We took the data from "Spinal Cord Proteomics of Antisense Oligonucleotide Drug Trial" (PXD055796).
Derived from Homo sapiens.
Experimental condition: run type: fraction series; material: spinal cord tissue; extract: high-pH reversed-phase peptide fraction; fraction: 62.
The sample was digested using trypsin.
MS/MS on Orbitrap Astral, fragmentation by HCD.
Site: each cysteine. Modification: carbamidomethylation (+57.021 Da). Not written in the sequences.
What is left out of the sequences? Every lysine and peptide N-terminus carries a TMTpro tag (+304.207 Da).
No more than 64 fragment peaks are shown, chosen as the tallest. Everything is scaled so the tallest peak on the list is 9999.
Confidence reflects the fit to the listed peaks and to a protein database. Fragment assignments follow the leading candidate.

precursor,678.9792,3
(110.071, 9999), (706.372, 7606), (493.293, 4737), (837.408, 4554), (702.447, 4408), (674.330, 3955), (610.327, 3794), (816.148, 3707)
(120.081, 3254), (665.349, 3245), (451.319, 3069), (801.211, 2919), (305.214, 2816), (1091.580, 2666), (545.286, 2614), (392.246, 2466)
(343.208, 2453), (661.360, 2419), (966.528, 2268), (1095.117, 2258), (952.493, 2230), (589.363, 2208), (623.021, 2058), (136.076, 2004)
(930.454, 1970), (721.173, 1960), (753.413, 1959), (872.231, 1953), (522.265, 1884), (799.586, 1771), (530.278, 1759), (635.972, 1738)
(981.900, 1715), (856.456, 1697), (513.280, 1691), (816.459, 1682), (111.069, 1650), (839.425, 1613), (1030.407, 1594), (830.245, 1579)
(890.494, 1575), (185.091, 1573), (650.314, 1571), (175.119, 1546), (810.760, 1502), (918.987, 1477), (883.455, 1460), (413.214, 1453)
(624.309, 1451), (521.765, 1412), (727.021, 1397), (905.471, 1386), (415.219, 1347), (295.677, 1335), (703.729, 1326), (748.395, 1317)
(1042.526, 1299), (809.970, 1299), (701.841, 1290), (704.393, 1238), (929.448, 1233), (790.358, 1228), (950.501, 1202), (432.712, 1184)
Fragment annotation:
175.119: y1 +R
343.208: y3 +PA
674.330: y6 +PM[Oxidation]S
392.246: b1 +S
493.293: b2 +T
753.413: b4 +PY
413.214: y4-NH3
513.280: y5-CH4SO
610.327: y6-CH4SO
929.448: y9-CH4SO
120.081: immonium F
136.076: immonium Y
305.214: tag ion
Putative IDs:
* STPYECGFDPM[Oxidation]SPAR [good, 90%]
Mods: oxidation on M11 | Elemental formula: C81[13C]7H132N20[15N]2O29S2 | Calculated monoisotopic mass: 2033.9148 Da | Precursor error: +0.5 ppm | Matched intensity: 23% | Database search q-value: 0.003 | Source protein: NADH-ubiquinone oxidoreductase chain 3 (MT-ND3, P03897) | Organism: Homo sapiens | Order not shown by the fragments: P3-Y4, E5-D9, P10-S12, P13-A14